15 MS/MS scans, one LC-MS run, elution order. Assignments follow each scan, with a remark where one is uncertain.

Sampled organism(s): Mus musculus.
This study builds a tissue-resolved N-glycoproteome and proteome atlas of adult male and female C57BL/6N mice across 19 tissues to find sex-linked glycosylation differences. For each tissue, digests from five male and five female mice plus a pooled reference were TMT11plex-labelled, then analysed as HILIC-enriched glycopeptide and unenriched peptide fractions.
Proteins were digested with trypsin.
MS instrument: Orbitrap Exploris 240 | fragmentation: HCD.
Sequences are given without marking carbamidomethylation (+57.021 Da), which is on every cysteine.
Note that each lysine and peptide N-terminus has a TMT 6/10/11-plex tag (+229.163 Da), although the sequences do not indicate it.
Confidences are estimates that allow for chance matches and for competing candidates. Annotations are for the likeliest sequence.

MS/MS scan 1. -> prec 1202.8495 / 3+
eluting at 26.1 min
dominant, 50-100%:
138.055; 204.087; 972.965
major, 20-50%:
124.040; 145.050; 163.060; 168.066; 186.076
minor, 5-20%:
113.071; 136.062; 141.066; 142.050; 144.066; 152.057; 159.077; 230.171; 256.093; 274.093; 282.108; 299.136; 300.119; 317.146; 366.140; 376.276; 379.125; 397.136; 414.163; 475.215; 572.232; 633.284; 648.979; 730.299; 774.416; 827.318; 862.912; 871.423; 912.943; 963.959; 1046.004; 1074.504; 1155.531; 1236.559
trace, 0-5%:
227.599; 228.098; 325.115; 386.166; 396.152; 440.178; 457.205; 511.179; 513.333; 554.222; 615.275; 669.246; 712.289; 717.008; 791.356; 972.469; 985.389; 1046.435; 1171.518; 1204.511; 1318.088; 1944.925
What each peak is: [(376.276, "y1"), (513.333, "y2"), (774.416, "y4"), (871.423, "y5-H2O"), (138.055, "ox HexNAc fragment"), (144.066, "ox HexNAc fragment"), (168.066, "ox HexNAc-2H2O"), (186.076, "ox HexNAc-H2O"), (204.087, "ox HexNAc"), (366.140, "ox HexHexNAc"), (648.979, "Y1+++"), (972.965, "Y1++"), (1074.504, "Y2++"), (1155.531, "Y3++"), (1236.559, "Y4++"), (1944.925, "Y1"), (141.066, "TG-H2O internal"), (159.077, "TG internal"), (230.171, "intact tag")]
Match: MNYTGGDTCHK carrying about 1865 Da of N-glycan of unsettled composition
How sure: 90%
Lower-ranked matches: none found

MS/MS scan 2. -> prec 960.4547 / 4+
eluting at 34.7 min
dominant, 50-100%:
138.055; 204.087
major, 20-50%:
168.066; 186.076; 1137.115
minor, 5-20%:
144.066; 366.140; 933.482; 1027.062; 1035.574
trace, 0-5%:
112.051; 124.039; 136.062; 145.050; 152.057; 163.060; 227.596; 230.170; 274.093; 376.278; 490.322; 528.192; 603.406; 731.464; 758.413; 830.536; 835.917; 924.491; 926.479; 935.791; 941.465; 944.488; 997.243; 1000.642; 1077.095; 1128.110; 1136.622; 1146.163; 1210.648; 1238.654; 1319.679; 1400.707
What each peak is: [(376.278, "y1"), (490.322, "y2"), (603.406, "y3"), (731.464, "y4"), (830.536, "y5"), (1000.642, "y7"), (138.055, "ox HexNAc fragment"), (144.066, "ox HexNAc fragment"), (168.066, "ox HexNAc-2H2O"), (186.076, "ox HexNAc-H2O"), (204.087, "ox HexNAc"), (366.140, "ox HexHexNAc"), (528.192, "ox Hex2HexNAc"), (758.413, "Y1+++"), (1035.574, "Y0++"), (1137.115, "Y1++"), (1238.654, "Y2++"), (1319.679, "Y3++"), (1400.707, "Y4++"), (230.170, "intact tag")]
Match: EASNHSSGAGLVQINK, glycosylated (about 1769 Da of glycan, composition uncertain)
How sure: 90%
Lower-ranked matches: none found

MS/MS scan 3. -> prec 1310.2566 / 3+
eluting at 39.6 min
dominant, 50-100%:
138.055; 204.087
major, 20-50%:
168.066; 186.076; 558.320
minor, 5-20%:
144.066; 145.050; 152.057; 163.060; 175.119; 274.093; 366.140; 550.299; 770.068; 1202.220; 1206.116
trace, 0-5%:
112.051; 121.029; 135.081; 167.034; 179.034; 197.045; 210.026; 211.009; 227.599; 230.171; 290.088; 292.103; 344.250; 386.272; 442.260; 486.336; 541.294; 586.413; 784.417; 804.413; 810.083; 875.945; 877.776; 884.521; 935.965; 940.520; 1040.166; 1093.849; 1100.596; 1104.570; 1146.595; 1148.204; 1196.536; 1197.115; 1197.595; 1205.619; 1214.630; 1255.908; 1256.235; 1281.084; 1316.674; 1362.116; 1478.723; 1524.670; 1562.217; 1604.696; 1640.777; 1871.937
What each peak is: [(175.119, "y1"), (442.260, "y6++"), (550.299, "y8++"), (1214.630, "y9"), (386.272, "b1"), (558.320, "b3"), (784.417, "b5"), (1197.595, "y9-NH3"), (541.294, "b3-NH3"), (138.055, "ox HexNAc fragment"), (144.066, "ox HexNAc fragment"), (168.066, "ox HexNAc-2H2O"), (186.076, "ox HexNAc-H2O"), (204.087, "ox HexNAc"), (366.140, "ox HexHexNAc"), (810.083, "Y1+++"), (877.776, "Y2+++"), (230.171, "intact tag")]
Match: RGDPELNDTDRIYYLR, glycosylated (about 1703 Da of glycan, composition uncertain), taking the precursor as the M+1 isotope peak
How sure: 90%
Lower-ranked matches: none found

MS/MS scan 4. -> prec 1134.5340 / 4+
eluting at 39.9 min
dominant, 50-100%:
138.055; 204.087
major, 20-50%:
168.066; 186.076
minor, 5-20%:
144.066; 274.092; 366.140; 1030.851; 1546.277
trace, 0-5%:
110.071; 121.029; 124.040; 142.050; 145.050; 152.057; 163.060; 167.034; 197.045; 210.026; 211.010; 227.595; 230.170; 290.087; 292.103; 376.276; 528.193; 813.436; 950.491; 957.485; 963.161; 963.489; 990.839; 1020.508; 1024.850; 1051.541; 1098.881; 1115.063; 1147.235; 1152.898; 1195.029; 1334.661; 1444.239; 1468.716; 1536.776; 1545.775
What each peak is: [(376.276, "y1"), (813.436, "b5"), (950.491, "b6"), (1051.541, "b7"), (1334.661, "b10"), (1536.776, "y11-NH3"), (138.055, "ox HexNAc fragment"), (144.066, "ox HexNAc fragment"), (168.066, "ox HexNAc-2H2O"), (186.076, "ox HexNAc-H2O"), (204.087, "ox HexNAc"), (366.140, "ox HexHexNAc"), (528.193, "ox Hex2HexNAc"), (963.161, "Y0+++"), (1030.851, "Y1+++"), (1147.235, "Y2+Fuc+++"), (1444.239, "Y0++"), (1545.775, "Y1++"), (110.071, "immonium H"), (230.170, "intact tag"), (963.489, "Y0+++ isotope"), (1546.277, "Y1++ isotope")]
Match: FTFTSHTPGEHQICLHSNSTK, glycosylated (about 1648 Da of glycan, composition uncertain)
How sure: 90%
Lower-ranked matches: none found

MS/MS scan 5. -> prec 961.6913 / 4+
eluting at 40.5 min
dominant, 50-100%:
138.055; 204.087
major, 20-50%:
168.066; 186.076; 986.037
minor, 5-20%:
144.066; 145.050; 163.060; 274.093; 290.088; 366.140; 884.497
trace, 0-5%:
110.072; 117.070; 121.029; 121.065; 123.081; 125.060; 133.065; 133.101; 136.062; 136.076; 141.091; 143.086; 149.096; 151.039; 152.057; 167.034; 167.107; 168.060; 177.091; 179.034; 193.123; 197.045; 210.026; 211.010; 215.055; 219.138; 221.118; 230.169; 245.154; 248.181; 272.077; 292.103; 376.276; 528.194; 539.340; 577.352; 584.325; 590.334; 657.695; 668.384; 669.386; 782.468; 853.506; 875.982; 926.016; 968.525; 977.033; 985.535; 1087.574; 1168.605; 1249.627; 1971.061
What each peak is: [(376.276, "y1"), (577.352, "y3"), (669.386, "b3"), (782.468, "b4"), (853.506, "b5"), (138.055, "ox HexNAc fragment"), (144.066, "ox HexNAc fragment"), (168.066, "ox HexNAc-2H2O"), (186.076, "ox HexNAc-H2O"), (204.087, "ox HexNAc"), (274.093, "ox NeuAc-H2O"), (292.103, "ox NeuAc"), (366.140, "ox HexHexNAc"), (528.194, "ox Hex2HexNAc"), (657.695, "Y1+++"), (884.497, "Y0++"), (986.037, "Y1++"), (1087.574, "Y2++"), (1168.605, "Y3++"), (1249.627, "Y4++"), (1971.061, "Y1"), (110.072, "immonium H"), (136.076, "immonium Y"), (230.169, "intact tag")]
Match: YLYLASNHSNK, glycosylated (about 2076 Da of glycan, composition uncertain)
How sure: 90%
Lower-ranked matches: none found

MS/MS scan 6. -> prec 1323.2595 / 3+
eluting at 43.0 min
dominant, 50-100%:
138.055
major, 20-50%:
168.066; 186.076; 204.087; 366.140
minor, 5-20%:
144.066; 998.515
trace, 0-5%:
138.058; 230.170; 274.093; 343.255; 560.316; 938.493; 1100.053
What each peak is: none made
Match: none found

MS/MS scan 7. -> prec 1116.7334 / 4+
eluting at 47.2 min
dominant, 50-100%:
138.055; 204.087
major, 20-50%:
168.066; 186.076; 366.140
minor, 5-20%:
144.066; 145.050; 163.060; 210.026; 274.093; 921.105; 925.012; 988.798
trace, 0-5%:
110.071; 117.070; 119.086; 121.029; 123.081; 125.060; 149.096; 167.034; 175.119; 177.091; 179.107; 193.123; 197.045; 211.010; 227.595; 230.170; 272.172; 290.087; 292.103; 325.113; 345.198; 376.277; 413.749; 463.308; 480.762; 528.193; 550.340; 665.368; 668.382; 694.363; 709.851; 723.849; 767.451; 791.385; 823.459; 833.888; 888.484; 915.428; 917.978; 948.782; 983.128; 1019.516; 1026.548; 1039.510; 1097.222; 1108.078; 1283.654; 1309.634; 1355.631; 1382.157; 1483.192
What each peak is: [(376.277, "y1"), (463.308, "y2"), (550.340, "y3"), (665.368, "y4"), (345.198, "b1"), (694.363, "b4"), (1309.634, "b9"), (723.849, "b10++"), (833.888, "b12++"), (138.055, "ox HexNAc fragment"), (144.066, "ox HexNAc fragment"), (168.066, "ox HexNAc-2H2O"), (186.076, "ox HexNAc-H2O"), (204.087, "ox HexNAc"), (366.140, "ox HexHexNAc"), (528.193, "ox Hex2HexNAc"), (921.105, "Y0+++"), (988.798, "Y1+++"), (110.071, "immonium H"), (230.170, "intact tag")]
Match: DYVSINLCDHYGCVGNDSSK, glycosylated (about 1703 Da of glycan, composition uncertain)
How sure: 90%
Lower-ranked matches: none found

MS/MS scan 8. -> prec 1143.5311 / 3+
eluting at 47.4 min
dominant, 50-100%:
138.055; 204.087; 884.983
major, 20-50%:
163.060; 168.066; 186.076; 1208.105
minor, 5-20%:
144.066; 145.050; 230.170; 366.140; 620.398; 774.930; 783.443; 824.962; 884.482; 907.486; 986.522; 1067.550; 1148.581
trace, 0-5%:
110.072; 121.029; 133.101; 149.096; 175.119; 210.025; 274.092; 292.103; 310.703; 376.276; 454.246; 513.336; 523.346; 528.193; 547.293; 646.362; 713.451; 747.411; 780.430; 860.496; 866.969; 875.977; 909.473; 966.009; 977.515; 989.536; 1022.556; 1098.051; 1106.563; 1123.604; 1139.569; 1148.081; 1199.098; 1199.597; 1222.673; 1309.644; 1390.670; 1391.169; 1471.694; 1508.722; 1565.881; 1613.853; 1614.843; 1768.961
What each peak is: none made
Match: none found

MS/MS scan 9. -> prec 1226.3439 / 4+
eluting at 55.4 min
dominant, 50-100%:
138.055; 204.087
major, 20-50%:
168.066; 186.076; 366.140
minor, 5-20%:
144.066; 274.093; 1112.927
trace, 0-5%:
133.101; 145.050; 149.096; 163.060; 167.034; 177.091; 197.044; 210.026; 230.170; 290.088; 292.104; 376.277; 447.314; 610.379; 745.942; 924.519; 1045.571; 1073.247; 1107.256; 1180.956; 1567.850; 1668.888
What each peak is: none made
Match: no peptide assigned

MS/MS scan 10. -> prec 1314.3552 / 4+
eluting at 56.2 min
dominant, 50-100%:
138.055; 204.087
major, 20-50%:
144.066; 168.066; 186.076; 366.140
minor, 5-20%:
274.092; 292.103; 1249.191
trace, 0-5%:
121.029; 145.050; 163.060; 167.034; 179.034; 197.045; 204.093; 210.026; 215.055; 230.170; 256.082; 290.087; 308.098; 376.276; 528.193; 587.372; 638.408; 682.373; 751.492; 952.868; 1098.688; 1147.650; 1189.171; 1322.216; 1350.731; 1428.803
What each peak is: [(376.276, "y1"), (638.408, "y3"), (751.492, "y4"), (1098.688, "y7"), (682.373, "b4"), (138.055, "ox HexNAc fragment"), (144.066, "ox HexNAc fragment"), (168.066, "ox HexNAc-2H2O"), (186.076, "ox HexNAc-H2O"), (204.087, "ox HexNAc"), (274.092, "ox NeuAc-H2O"), (292.103, "ox NeuAc"), (366.140, "ox HexHexNAc"), (528.193, "ox Hex2HexNAc"), (1147.650, "Y0++"), (1249.191, "Y1++"), (1322.216, "Y1+Fuc++"), (1350.731, "Y2++"), (230.170, "intact tag")]
Match: LSHDGNETLPLHLYVK, glycosylated (about 2960 Da of glycan, composition uncertain)
How sure: 90%
Lower-ranked matches: none found

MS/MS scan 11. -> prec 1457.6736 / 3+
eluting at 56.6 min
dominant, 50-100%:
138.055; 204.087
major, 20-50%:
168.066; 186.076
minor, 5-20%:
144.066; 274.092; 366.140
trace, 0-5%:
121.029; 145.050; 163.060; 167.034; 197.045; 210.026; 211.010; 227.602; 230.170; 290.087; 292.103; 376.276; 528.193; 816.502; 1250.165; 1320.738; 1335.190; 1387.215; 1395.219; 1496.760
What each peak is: none made
Match: no reliable match

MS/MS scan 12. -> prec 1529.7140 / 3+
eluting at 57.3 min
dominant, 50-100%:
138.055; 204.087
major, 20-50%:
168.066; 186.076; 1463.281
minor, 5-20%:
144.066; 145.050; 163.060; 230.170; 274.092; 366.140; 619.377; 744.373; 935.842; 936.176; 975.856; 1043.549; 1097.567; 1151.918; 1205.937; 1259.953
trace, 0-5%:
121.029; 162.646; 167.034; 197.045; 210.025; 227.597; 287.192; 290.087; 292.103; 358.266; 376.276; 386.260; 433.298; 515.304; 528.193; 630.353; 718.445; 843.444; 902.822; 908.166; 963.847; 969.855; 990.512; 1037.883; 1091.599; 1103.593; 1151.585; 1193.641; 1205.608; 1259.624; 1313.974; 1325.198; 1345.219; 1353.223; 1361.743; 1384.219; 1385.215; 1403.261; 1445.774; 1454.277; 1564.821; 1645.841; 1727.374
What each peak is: [(376.276, "y1"), (433.298, "y2"), (619.377, "y3"), (718.445, "y4"), (287.192, "b1"), (386.260, "b2"), (515.304, "b3"), (744.373, "b5"), (843.444, "b6"), (990.512, "b7"), (1103.593, "b8"), (630.353, "b9++"), (1445.774, "y11-H2O"), (1043.549, "b17-H2O++"), (358.266, "a2"), (138.055, "ox HexNAc fragment"), (144.066, "ox HexNAc fragment"), (168.066, "ox HexNAc-2H2O"), (186.076, "ox HexNAc-H2O"), (204.087, "ox HexNAc"), (366.140, "ox HexHexNAc"), (528.193, "ox Hex2HexNAc"), (908.166, "Y0+++"), (975.856, "Y1+++"), (1097.567, "Y3+++"), (1151.585, "Y4+++"), (1205.608, "Y5+++"), (1361.743, "Y0++"), (1463.281, "Y1++"), (1564.821, "Y2++"), (1645.841, "Y3++"), (230.170, "intact tag"), (1151.918, "Y4+++ isotope"), (1205.937, "Y5+++ isotope")]
Match: GVENDVFIRYPNNGSIVWGK carrying about 1865 Da of N-glycan of unsettled composition
How sure: 90%
Lower-ranked matches: none found

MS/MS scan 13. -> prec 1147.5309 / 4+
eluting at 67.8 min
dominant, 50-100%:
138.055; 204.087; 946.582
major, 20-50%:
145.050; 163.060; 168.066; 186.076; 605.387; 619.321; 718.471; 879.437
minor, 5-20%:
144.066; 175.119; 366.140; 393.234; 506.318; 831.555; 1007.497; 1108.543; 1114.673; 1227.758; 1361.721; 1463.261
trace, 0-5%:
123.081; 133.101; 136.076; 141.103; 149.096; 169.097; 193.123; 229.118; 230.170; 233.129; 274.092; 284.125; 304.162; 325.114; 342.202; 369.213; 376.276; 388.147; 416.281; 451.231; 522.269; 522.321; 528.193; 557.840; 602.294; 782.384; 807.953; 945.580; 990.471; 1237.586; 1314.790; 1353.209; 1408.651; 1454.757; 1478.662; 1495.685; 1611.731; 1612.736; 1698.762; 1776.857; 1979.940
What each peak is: [(175.119, "y1"), (304.162, "y2"), (451.231, "y3"), (522.269, "y4"), (619.321, "y5"), (782.384, "y6"), (879.437, "y7"), (1007.497, "y8"), (1108.543, "y9"), (1237.586, "y10"), (1408.651, "y12"), (1495.685, "y13"), (1776.857, "y16"), (393.234, "b1"), (506.318, "b2"), (605.387, "b3"), (718.471, "b4"), (831.555, "b5"), (946.582, "b6"), (1114.673, "b8"), (1227.758, "b9"), (1314.790, "b10"), (602.294, "y5-NH3"), (990.471, "y8-NH3"), (1478.662, "y13-NH3"), (138.055, "ox HexNAc fragment"), (144.066, "ox HexNAc fragment"), (168.066, "ox HexNAc-2H2O"), (186.076, "ox HexNAc-H2O"), (204.087, "ox HexNAc"), (366.140, "ox HexHexNAc"), (528.193, "ox Hex2HexNAc"), (1361.721, "Y0++"), (1463.261, "Y1++"), (141.103, "PA-CO internal"), (169.097, "PA internal"), (229.118, "LD internal"), (284.125, "DPA internal"), (342.202, "ILD internal"), (369.213, "PAIS internal"), (388.147, "SGNE internal"), (136.076, "immonium Y"), (230.170, "intact tag")]
Match: YIVILDPAISGNETQPYPAFER with an N-glycan of about 1865 Da, composition not settled
How sure: 90%
Lower-ranked matches: none found

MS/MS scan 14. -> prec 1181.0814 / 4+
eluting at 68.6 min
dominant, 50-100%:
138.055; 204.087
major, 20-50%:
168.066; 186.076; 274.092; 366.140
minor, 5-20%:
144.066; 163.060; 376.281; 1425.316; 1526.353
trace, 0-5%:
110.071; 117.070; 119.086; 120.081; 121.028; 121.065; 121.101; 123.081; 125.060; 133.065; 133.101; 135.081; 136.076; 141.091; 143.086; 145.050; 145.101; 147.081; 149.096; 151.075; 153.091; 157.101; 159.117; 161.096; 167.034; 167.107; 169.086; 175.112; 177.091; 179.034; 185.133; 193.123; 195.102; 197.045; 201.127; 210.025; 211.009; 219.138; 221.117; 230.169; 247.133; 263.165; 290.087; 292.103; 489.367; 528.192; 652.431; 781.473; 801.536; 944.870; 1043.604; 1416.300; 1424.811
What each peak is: [(376.281, "y1"), (489.367, "y2"), (652.431, "y3"), (781.473, "y4"), (1043.604, "y6"), (801.536, "b3"), (138.055, "ox HexNAc fragment"), (144.066, "ox HexNAc fragment"), (168.066, "ox HexNAc-2H2O"), (186.076, "ox HexNAc-H2O"), (204.087, "ox HexNAc"), (274.092, "ox NeuAc-H2O"), (292.103, "ox NeuAc"), (366.140, "ox HexHexNAc"), (528.192, "ox Hex2HexNAc"), (1424.811, "Y0++"), (1526.353, "Y1++"), (120.081, "immonium F"), (136.076, "immonium Y"), (1425.316, "Y0++ isotope")]
Match: KVDLFLNGTTEEYVEYLK carrying about 1873 Da of N-glycan of unsettled composition
How sure: 90%
Lower-ranked matches: none found

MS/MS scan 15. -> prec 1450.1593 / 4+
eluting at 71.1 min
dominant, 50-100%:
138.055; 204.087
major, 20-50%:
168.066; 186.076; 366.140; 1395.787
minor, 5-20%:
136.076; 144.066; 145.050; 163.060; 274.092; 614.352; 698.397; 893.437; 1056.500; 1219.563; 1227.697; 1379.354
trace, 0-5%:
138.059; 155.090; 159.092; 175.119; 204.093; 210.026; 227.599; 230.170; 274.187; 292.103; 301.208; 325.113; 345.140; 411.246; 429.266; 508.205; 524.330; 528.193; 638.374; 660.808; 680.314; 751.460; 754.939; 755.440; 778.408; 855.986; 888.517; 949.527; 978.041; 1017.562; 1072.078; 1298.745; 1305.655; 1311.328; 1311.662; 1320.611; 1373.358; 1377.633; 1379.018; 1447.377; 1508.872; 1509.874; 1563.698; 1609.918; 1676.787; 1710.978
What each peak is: [(175.119, "y1"), (274.187, "y2"), (411.246, "y3"), (524.330, "y4"), (638.374, "y5"), (751.460, "y6"), (888.517, "y7"), (1017.562, "y8"), (1227.697, "y10"), (614.352, "y10++"), (1298.745, "y11"), (1395.787, "y12"), (698.397, "y12++"), (1508.872, "y13"), (754.939, "y13++"), (1609.918, "y14"), (1710.978, "y15"), (855.986, "y15++"), (301.208, "b1"), (429.266, "b2"), (778.408, "b4"), (893.437, "b5"), (1056.500, "b6"), (1219.563, "b7"), (1320.611, "b8"), (1377.633, "b9"), (1563.698, "b11"), (1676.787, "b12"), (138.055, "ox HexNAc fragment"), (144.066, "ox HexNAc fragment"), (168.066, "ox HexNAc-2H2O"), (186.076, "ox HexNAc-H2O"), (204.087, "ox HexNAc"), (366.140, "ox HexHexNAc"), (528.193, "ox Hex2HexNAc"), (1311.328, "Y0+++"), (1379.018, "Y1+++"), (345.140, "TGAD internal"), (136.076, "immonium Y"), (159.092, "immonium W"), (230.170, "intact tag"), (755.440, "y13++ isotope"), (1311.662, "Y0+++ isotope"), (1509.874, "y13 isotope")]
Match: AQWYDYYTGADINSTGWTTLPAPLEHINLHVR with an N-glycan of about 1865 Da, composition not settled, taking the precursor as the M+1 isotope peak
How sure: 90%
Lower-ranked matches: none found